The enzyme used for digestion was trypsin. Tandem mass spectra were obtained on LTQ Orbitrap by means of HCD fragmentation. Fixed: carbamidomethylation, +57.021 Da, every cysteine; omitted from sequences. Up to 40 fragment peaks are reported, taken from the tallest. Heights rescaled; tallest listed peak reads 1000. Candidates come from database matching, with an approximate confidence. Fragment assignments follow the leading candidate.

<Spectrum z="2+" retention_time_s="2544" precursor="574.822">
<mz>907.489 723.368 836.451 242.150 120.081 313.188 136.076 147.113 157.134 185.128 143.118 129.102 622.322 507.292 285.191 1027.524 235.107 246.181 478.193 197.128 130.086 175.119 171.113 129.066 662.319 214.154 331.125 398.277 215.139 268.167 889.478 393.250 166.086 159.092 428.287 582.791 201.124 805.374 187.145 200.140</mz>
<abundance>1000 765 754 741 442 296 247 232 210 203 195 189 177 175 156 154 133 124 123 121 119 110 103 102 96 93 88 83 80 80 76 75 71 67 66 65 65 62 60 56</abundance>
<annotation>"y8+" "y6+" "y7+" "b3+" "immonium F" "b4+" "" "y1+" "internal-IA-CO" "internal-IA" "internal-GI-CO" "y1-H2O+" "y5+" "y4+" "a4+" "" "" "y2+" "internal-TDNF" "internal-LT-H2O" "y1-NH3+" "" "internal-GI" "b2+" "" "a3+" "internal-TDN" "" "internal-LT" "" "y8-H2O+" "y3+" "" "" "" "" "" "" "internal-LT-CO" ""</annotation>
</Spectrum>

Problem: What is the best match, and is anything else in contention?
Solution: AGIALTDNFVK, probability 0.99

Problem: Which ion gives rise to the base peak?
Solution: At m/z 907.489: y8+, corresponding to the last 8 residues (ALTDNFVK), charge 1+.